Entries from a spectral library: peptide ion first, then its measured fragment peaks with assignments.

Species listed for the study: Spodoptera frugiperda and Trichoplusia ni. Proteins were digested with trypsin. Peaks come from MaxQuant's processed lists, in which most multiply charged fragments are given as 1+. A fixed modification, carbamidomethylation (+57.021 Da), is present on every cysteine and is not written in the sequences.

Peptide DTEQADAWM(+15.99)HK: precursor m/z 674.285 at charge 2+
803.352 / 100.00 [y6]
874.391 / 91.26 [y7]
199.071 / 70.36 [b2-H2O]
189.087 / 61.18 [a2]
328.115 / 60.60 [b3-H2O]
284.173 / 55.96 [y2]
810.387 / 50.68 [y7-CH4SO]
688.325 / 46.24 [y5]
240.098 / 40.70 [internal-EQ-H2O]
985.424 / 40.48 [y8-NH3]
875.406 / 36.67
1002.444 / 35.21 [y8]
431.210 / 35.03 [y3]
217.081 / 34.20 [b2]
363.150 / 32.64
938.459 / 23.05
178.240 / 21.63
144.065 / 21.07
461.218 / 19.97
739.364 / 19.85
258.108 / 18.15 [internal-EQ]
548.732 / 17.80
617.286 / 17.30 [y4]
921.425 / 15.97
624.331 / 15.54
178.207 / 15.45
557.236 / 14.33 [y9-H2O++]
1131.518 / 12.27
346.124 / 11.51 [b3]
493.213 / 11.50 [y8-NH3++]
752.207 / 10.68
630.349 / 10.66
566.246 / 10.49 [y9++]
266.161 / 10.24 [y2-H2O]
193.580 / 9.99
404.862 / 9.88
147.076 / 9.76
369.181 / 9.66
233.360 / 9.25
137.213 / 8.67
Posterior probability: 99%

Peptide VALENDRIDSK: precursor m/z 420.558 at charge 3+
976.471 / 100.00 [y8]
234.145 / 73.39 [y2]
856.416 / 65.97
927.456 / 54.64
847.428 / 53.47 [y7]
1089.555 / 50.63 [y9]
645.396 / 45.68
169.134 / 45.26
129.103 / 43.60 [y1-H2O]
147.113 / 43.55 [y1]
157.134 / 35.38 [internal-AL-CO]
143.118 / 34.57 [a2]
391.201 / 32.96
1160.594 / 31.49 [y10]
120.081 / 27.98
171.113 / 26.64 [b2]
958.450 / 25.95
743.335 / 25.37
215.140 / 21.89
197.129 / 20.87
741.408 / 20.17
744.465 / 18.41
130.086 / 18.12 [y1-NH3]
185.129 / 17.11 [internal-AL]
591.329 / 15.80
362.204 / 15.73
726.344 / 15.66
221.129 / 14.23
614.283 / 13.79
187.145 / 13.21
216.136 / 12.40 [y2-H2O]
268.166 / 12.36
136.076 / 11.41
830.398 / 11.13 [y7-NH3]
461.272 / 9.86
662.350 / 9.64
476.286 / 9.00
478.243 / 8.67
477.238 / 8.52
692.379 / 8.47
Posterior probability: 99%